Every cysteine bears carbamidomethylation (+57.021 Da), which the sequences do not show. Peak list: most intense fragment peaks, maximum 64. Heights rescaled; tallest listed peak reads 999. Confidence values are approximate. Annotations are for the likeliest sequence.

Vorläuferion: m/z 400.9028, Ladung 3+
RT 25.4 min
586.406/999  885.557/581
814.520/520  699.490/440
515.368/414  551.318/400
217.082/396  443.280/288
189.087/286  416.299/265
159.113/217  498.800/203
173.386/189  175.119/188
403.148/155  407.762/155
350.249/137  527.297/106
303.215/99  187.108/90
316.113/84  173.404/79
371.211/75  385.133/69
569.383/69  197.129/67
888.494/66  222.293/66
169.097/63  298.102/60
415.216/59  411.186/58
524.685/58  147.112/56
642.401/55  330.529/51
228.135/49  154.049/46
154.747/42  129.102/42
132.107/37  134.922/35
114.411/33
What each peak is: {"a2": 159.113, "b2-H2O": 169.097, "y1": 175.119, "b2": 187.108, "int SE-CO": 189.087, "int SE": 217.082, "int EAD-H2O": 298.102, "y2": 303.215, "int EAD": 316.113, "y6^2": 350.249, "int SEAD": 403.148, "y7^2": 407.762, "y3": 416.299, "y8^2": 443.280, "y9-H2O^2": 498.800, "y4": 515.368, "y10^2": 551.318, "y5-NH3": 569.383, "y5": 586.406, "y6": 699.490, "y7": 814.520, "y8": 885.557}
Peptide candidates:
- VSEADIAVLKR - 0.99
Modifications: none
Molecular formula: C52H93N15O17
Error: -0.7 ppm
Share of listed intensity explained: 82%
Cleavages seen: 10 of 10
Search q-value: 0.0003

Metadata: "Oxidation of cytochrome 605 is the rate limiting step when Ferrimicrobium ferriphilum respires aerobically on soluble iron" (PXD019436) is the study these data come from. The sample is from Ferrimicrobium acidiphilum DSM 19497. The sample: run type: fraction series; strain: DSM 19497; material: cells; fraction: basic reverse phase fraction 08. The proteins had been digested by trypsin. Spectra from Orbitrap Fusion, fragmentation method HCD.